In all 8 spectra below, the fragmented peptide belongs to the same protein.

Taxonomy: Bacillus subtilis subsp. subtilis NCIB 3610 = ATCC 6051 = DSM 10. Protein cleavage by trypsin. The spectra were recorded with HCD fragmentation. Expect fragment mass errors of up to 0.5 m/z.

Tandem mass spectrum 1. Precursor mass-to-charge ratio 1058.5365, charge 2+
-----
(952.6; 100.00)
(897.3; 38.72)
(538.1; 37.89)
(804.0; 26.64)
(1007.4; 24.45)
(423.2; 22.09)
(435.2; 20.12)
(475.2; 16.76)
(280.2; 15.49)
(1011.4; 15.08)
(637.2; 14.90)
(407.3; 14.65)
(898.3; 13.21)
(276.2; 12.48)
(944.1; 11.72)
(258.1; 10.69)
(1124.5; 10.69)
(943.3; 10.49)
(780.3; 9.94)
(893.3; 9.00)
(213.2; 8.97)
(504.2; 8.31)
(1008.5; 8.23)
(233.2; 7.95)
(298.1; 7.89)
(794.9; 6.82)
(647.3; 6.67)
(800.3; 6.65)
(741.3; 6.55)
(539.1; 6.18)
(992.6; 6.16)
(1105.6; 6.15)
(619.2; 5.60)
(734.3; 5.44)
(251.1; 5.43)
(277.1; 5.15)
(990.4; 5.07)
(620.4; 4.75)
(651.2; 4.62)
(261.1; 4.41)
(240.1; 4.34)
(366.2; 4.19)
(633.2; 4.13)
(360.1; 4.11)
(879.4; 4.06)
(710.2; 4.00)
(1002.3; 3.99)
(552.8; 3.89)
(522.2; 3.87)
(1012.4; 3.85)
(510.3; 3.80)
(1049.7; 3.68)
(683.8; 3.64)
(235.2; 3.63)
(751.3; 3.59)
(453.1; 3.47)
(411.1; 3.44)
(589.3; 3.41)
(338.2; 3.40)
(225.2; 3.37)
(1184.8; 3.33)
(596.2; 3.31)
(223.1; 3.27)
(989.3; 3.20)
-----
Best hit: LVPSLHSEELNPYVDFEK (confident)
Fragment annotation:
* 213.2 = b2
* 258.1 = y2-H2O
* 276.2 = y2
* 423.2 = y3
* 510.3 = b5
* 538.1 = y4
* 539.1 = y4+i
* 637.2 = y5
* 647.3 = b6
* 734.3 = b7
* 800.3 = y6
* 804.0 = y13(2+)
* 879.4 = y7-H2O
* 897.3 = y7
* 898.3 = y7+i
* 943.3 = y16-H2O(2+)
* 952.6 = y16(2+)
* 1011.4 = y8
* 1012.4 = y8+i
* 1105.6 = b10
* 1124.5 = y9

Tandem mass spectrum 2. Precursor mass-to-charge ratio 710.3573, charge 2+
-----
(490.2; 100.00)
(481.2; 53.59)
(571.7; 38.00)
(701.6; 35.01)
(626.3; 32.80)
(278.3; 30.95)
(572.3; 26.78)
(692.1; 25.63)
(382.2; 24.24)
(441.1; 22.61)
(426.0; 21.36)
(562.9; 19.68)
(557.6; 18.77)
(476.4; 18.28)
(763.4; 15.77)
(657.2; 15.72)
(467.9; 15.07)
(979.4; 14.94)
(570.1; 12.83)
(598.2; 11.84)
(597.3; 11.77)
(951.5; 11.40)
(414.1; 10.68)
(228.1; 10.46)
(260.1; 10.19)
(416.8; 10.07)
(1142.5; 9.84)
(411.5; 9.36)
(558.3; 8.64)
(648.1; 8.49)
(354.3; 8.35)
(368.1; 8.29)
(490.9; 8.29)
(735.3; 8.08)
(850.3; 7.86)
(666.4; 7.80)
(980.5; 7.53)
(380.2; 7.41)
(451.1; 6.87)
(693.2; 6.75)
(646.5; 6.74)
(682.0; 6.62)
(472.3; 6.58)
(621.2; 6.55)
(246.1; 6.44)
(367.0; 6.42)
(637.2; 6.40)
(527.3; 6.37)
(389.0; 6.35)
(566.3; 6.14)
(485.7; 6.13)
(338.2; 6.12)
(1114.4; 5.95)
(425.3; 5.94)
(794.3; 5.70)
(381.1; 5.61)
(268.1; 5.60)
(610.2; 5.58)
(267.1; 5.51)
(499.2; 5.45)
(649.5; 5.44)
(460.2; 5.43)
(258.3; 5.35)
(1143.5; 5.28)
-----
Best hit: RQELVHSEYMK (confident)
Fragment annotation:
* 260.1 = y2-H2O
* 267.1 = b2-H2O
* 268.1 = b2-NH3
* 278.3 = y2
* 382.2 = b6(2+)
* 414.1 = b3
* 441.1 = y3
* 490.2 = b8(2+)
* 499.2 = a4
* 527.3 = b4
* 570.1 = y4
* 571.7 = b9(2+)
* 626.3 = b5
* 657.2 = y5
* 701.6 = p-H2O(2+)
* 763.4 = b6
* 794.3 = y6
* 850.3 = b7
* 951.5 = a8
* 979.4 = b8
* 980.5 = b8+i
* 1142.5 = b9
* 1143.5 = b9+i

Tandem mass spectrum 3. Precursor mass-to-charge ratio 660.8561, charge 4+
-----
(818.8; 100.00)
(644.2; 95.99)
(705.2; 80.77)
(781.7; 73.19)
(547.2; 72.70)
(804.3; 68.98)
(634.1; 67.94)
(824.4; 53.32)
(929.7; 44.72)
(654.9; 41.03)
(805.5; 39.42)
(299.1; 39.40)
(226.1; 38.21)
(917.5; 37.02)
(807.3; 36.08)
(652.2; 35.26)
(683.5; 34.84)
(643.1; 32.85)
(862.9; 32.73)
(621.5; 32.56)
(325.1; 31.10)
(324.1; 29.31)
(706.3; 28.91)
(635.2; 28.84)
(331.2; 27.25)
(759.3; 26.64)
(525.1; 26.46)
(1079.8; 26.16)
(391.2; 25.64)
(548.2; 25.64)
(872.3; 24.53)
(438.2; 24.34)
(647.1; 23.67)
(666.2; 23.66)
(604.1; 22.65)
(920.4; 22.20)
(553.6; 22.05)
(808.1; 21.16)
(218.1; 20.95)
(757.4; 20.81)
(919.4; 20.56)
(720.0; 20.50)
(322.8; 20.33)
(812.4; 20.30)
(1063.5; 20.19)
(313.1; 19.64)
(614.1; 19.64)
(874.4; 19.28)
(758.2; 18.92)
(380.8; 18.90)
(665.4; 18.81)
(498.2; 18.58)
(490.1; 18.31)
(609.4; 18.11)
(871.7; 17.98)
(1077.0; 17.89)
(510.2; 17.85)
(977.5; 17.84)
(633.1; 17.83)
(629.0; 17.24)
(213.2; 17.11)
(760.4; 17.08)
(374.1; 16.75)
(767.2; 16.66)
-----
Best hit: GIQALYHGWTSGKPQVLVASGVTDR (confident)
Fragment annotation:
* 299.1 = b3
* 391.2 = y3
* 490.1 = y4
* 547.2 = y5
* 548.2 = y5+i
* 621.5 = y12(2+)
* 634.1 = y6
* 635.2 = y6+i
* 705.2 = y7
* 706.3 = y7+i
* 757.4 = y15(2+)
* 781.7 = y22(3+)
* 804.3 = y8
* 805.5 = y8+i
* 824.4 = y23(3+)
* 862.9 = b16(2+)
* 917.5 = y9
* 919.4 = b17(2+)
* 929.7 = y18(2+)

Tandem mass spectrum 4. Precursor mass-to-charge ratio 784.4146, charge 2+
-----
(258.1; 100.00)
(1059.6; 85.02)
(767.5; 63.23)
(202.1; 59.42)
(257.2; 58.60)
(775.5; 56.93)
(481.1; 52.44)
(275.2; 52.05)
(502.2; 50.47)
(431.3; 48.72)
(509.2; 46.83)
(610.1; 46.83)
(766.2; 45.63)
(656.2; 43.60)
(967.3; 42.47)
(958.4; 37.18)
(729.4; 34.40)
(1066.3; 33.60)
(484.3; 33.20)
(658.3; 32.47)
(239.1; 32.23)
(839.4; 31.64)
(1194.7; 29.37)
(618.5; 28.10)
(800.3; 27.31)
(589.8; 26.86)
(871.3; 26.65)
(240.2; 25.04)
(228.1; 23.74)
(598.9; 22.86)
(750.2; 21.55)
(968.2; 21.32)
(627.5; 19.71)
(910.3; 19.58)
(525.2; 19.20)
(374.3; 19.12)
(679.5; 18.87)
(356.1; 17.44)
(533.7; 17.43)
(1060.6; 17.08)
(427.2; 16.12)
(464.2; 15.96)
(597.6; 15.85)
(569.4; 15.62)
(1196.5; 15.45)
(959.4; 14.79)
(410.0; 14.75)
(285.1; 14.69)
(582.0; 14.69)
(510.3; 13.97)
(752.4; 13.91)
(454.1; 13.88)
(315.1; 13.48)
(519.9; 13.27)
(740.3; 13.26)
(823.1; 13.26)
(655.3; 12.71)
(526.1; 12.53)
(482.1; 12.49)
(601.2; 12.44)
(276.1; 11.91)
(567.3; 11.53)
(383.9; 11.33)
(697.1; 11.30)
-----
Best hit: SNIGHTSAAAGVAGVQK (confident)
Fragment annotation:
* 202.1 = b2
* 257.2 = y2-H2O
* 258.1 = y2-NH3
* 275.2 = y2
* 315.1 = b3
* 374.3 = y3
* 431.3 = y4
* 484.3 = b11(2+) or y5-H2O
* 502.2 = y5
* 509.2 = b5
* 510.3 = b5+i
* 533.7 = b12(2+)
* 569.4 = b13(2+)
* 598.9 = y13(2+)
* 610.1 = b6
* 627.5 = y14(2+)
* 658.3 = y7
* 729.4 = y8
* 775.5 = p-H2O(2+)
* 800.3 = y9
* 839.4 = b9
* 871.3 = y10
* 910.3 = b10
* 958.4 = y11
* 959.4 = y11+i
* 967.3 = b11
* 968.2 = b11+i
* 1059.6 = y12
* 1060.6 = y12+i
* 1066.3 = b12
* 1194.7 = b14
* 1196.5 = y13

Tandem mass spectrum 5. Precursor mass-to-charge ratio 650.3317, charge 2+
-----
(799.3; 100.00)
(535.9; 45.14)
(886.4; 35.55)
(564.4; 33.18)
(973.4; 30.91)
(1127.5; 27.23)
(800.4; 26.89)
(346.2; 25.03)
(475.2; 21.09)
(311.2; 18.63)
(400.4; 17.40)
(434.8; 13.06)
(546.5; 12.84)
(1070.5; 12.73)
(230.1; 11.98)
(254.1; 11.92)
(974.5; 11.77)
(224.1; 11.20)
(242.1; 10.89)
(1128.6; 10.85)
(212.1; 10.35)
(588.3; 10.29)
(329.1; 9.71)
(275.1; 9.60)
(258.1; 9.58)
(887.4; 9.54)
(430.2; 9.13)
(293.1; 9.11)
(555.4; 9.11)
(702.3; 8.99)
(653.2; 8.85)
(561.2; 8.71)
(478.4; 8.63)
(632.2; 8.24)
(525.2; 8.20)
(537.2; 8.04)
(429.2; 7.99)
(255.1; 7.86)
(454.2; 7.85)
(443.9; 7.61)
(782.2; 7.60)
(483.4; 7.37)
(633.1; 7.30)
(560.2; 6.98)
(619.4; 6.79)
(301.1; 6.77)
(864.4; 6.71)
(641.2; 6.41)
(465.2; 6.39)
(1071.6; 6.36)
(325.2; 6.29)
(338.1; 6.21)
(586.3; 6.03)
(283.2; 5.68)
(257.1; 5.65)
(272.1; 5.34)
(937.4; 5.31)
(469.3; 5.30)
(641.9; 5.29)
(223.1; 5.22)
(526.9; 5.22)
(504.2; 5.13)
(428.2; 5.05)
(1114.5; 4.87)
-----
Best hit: TAGPSSPNLEAQK (confident)
Fragment annotation:
* 212.1 = b3-H2O
* 230.1 = b3
* 257.1 = y2-H2O
* 258.1 = y2-NH3
* 275.1 = y2
* 329.1 = y3-NH3
* 346.2 = y3
* 400.4 = y7(2+)
* 443.9 = y8(2+)
* 475.2 = y4
* 535.9 = y10(2+)
* 555.4 = y11-H2O(2+)
* 564.4 = y11(2+)
* 588.3 = y5
* 702.3 = y6
* 799.3 = y7
* 800.4 = y7+i
* 886.4 = y8
* 887.4 = y8+i
* 937.4 = b10-NH3
* 973.4 = y9
* 974.5 = y9+i
* 1070.5 = y10
* 1071.6 = y10+i
* 1127.5 = y11
* 1128.6 = y11+i

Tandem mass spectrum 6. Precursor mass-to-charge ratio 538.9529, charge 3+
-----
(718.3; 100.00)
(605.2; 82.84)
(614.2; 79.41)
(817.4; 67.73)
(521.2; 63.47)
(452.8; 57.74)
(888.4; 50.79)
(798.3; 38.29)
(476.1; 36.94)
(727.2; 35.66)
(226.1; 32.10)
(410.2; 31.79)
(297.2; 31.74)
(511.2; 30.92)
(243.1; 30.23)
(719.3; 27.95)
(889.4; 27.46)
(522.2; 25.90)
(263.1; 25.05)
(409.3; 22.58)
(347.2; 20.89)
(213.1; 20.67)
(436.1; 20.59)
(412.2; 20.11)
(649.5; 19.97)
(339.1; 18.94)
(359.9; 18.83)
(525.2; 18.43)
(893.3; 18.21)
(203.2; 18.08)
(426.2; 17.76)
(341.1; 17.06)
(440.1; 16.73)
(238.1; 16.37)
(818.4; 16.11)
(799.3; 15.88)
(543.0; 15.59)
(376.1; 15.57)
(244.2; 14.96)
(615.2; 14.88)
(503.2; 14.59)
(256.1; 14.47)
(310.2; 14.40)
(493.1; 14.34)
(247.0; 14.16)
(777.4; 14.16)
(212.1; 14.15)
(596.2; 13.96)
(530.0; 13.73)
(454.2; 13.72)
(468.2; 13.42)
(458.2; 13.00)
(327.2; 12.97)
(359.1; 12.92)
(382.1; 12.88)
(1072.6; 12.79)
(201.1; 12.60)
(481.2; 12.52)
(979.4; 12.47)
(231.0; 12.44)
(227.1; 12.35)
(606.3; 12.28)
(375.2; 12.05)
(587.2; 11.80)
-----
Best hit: AMDPQALAVLEESLK (confident)
Fragment annotation:
* 243.1 = y2-NH3
* 347.2 = y3
* 359.9 = y6(2+)
* 409.3 = y7(2+)
* 440.1 = b9-H2O(2+)
* 458.2 = y4-H2O
* 476.1 = y4
* 587.2 = y5-H2O
* 605.2 = y5
* 606.3 = y5+i
* 614.2 = b6
* 615.2 = b6+i
* 649.5 = y12(2+)
* 718.3 = y6
* 719.3 = y6+i
* 727.2 = b7
* 798.3 = b8
* 799.3 = b8+i
* 817.4 = y7
* 818.4 = y7+i
* 888.4 = y8
* 889.4 = y8+i
* 1072.6 = y10

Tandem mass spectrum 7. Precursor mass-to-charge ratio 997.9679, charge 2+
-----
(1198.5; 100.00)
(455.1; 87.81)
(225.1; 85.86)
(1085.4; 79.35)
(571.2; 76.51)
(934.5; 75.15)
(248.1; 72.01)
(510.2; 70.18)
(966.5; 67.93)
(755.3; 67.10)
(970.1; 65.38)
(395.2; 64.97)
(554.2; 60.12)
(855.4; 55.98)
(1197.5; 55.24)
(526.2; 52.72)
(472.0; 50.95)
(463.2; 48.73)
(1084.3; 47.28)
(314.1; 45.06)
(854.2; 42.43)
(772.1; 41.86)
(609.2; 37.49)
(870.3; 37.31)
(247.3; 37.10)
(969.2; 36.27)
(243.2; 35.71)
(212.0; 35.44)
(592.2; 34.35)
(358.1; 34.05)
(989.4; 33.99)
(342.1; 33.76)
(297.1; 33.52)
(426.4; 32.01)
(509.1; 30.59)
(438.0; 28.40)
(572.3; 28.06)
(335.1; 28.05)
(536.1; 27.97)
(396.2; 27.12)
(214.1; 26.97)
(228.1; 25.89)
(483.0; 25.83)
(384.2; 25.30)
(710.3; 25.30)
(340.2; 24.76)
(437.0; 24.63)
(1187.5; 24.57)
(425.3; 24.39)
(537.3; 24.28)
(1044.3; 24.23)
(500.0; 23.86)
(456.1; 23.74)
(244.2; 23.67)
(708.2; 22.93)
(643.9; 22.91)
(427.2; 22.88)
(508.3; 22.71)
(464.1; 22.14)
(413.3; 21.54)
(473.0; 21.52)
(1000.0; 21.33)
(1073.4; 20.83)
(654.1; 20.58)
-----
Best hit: ASAQNVVQLDDVYEQC[+57.0215]R (confident)
Fragment annotation:
* 212.0 = b3-H2O
* 335.1 = y2
* 340.2 = b4-H2O
* 358.1 = b4
* 455.1 = b5-NH3
* 456.1 = b5-NH3+i
* 463.2 = y3
* 472.0 = b5
* 473.0 = b5+i
* 554.2 = b6-NH3
* 571.2 = b6
* 572.3 = b6+i
* 592.2 = y4
* 755.3 = y5
* 854.2 = y6
* 1084.3 = y8
* 1197.5 = y9

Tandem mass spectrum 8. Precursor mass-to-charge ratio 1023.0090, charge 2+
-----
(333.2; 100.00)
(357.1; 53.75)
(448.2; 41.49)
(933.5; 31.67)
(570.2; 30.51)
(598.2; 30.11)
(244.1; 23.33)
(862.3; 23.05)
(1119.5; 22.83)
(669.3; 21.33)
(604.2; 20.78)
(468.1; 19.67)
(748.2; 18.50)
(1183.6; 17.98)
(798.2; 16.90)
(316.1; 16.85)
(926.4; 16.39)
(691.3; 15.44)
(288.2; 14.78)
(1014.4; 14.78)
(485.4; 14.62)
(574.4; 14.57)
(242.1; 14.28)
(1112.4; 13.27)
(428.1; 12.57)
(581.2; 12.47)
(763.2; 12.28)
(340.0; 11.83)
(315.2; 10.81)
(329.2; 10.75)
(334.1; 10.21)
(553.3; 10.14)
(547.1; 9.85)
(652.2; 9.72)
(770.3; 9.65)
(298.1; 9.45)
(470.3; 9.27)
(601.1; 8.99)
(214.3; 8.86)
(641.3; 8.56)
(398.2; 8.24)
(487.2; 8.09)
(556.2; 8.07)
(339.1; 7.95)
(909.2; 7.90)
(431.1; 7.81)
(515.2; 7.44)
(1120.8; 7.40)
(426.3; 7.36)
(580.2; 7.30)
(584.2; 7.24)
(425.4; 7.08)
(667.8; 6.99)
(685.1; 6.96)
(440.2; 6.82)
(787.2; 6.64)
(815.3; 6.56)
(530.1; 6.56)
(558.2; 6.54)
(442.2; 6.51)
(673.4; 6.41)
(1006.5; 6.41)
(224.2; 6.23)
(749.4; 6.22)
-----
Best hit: KLDQIAEQWANGSGVDWK (confident)
Fragment annotation:
* 214.3 = a2
* 224.2 = b2-H2O
* 242.1 = b2
* 315.2 = y2-H2O
* 316.1 = y2-NH3
* 329.2 = a3
* 333.2 = y2
* 339.1 = b3-H2O
* 340.0 = b3-NH3
* 357.1 = b3
* 431.1 = y3-NH3
* 448.2 = y3
* 468.1 = b4-NH3
* 485.4 = b4
* 530.1 = y4-NH3
* 547.1 = y4
* 570.2 = a5
* 580.2 = b5-H2O
* 581.2 = b5-NH3
* 598.2 = b5
* 604.2 = y5
* 641.3 = a6
* 652.2 = b6-NH3
* 669.3 = b6
* 673.4 = y6-H2O
* 691.3 = y6
* 748.2 = y7
* 749.4 = y7+i
* 770.3 = a7
* 798.2 = b7
* 862.3 = y8
* 909.2 = b8-NH3
* 926.4 = b8
* 933.5 = y9
* 1112.4 = b9
* 1119.5 = y10
* 1183.6 = b10

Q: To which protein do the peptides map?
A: Polyketide synthase PksL (pksL, Q05470).